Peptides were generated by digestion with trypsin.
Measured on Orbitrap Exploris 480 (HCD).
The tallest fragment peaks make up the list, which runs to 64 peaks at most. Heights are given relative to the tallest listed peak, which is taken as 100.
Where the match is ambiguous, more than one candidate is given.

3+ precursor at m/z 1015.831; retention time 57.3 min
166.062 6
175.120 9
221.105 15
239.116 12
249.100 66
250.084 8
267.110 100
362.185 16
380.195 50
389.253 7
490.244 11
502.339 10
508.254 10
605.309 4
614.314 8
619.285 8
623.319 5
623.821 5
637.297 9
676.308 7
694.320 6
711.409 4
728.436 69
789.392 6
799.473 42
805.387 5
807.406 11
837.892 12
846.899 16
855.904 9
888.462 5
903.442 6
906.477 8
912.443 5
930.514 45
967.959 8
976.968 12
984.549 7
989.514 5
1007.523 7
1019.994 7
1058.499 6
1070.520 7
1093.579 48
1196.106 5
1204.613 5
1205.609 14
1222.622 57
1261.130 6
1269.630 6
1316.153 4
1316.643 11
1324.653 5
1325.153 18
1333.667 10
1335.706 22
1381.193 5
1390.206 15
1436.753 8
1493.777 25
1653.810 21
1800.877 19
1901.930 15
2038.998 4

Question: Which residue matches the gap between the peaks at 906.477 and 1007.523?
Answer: The gap comes to 101.046. The residue that fits is threonine (T), residue mass 101.048.

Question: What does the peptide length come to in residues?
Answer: 26 residues in total.

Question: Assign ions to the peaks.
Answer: 175.120 y1, 389.253 y3, 502.339 y4, 728.436 y6, 799.473 y7, 930.514 y8, 1093.579 y9, 1222.622 y10, 1335.706 y11, 1436.753 y12, 1493.777 y13, 1653.810 y14, 1800.877 y15, 1901.930 y16, 2038.998 y17, 1019.994 y17^2, 1070.520 y18^2, 1269.630 y22^2, 1333.667 y23^2, 1390.206 y24^2, 267.110 b2, 380.195 b3, 508.254 b4, 637.297 b5, 694.320 b6, 807.406 b7, 906.477 b8, 1007.523 b9, 623.319 b11^2, 805.387 b14^2, 855.904 b15^2, 912.443 b16^2, 976.968 b17^2, 1058.499 b18^2, 711.409 y6-17, 1204.613 y10-18, 1196.106 y21-18^2, 1324.653 y23-18^2, 1325.153 y23-17^2, 1381.193 y24-18^2, 249.100 b2-18, 362.185 b3-18, 490.244 b4-18, 619.285 b5-18, 676.308 b6-18, 789.392 b7-18, 888.462 b8-18, 989.514 b9-18, 614.314 b11-18^2, 846.899 b15-18^2, 903.442 b16-18^2, 967.959 b17-18^2, 239.116 a2, 623.821 b11^2 13C

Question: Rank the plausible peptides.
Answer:
  EHIQEGIVTHTFC[Carbamidomethyl]GTIEYMAPEILTR	99%

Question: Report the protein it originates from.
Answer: Ribosomal protein S6 kinase (LOC113504422, A0A7E5WP50), residues 225 to 250.

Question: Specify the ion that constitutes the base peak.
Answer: It is b2 at m/z 267.110: the first 2 residues (EH), charge 1+.

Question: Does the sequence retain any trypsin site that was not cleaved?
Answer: None present.